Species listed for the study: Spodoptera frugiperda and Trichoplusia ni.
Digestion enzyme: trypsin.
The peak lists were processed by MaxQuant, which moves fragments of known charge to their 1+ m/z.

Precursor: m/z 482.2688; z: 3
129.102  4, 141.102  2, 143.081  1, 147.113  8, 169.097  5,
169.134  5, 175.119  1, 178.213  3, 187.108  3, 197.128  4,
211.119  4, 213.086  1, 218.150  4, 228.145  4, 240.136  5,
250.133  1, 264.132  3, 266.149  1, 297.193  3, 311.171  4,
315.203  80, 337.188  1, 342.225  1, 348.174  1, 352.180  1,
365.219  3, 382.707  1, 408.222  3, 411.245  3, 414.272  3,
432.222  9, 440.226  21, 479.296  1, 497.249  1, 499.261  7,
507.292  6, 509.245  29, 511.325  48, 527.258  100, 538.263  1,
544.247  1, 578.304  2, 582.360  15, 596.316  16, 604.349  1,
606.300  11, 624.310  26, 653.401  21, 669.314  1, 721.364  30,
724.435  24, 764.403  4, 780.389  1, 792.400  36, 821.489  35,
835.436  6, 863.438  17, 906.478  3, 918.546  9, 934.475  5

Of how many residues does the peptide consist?
Peptide length = 15 residues.

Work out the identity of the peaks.
y1-H2O	129.102
PA-CO internal	141.102
AA internal	143.081
y1	147.113
PA internal	169.097
PV-CO internal	169.134
PV internal	197.128
b2-NH3	211.119
PD internal	213.086
y2	218.150
b2	228.145
PAA internal	240.136
b5++	264.132
PPA internal	266.149
y3-H2O	297.193
PAAA internal	311.171
y3	315.203
PPAA internal	337.188
b7-H2O++	352.180
APVP internal	365.219
PPAAA internal	408.222
y9++	411.245
y4	414.272
b9++	432.222
b4	440.226
a5	499.261
PAAAPV internal	507.292
b5-H2O	509.245
y5	511.325
b5	527.258
y6	582.360
a6	596.316
b6-H2O	606.300
b6	624.310
y7	653.401
b7	721.364
y8	724.435
a8	764.403
b8	792.400
y9	821.489
b9	863.438
a10	906.478
y10	918.546
b10	934.475

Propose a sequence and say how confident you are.
ARPDSPPAAAPVPAK
Confidence in the match: very strong, 99%

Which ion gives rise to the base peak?
m/z 527.258 is labelled b5, which refers to the first 5 residues (ARPDS), charge 1+.

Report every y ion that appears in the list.
y1, y2, y3, y4, y5, y6, y7, y8, y9 and y10.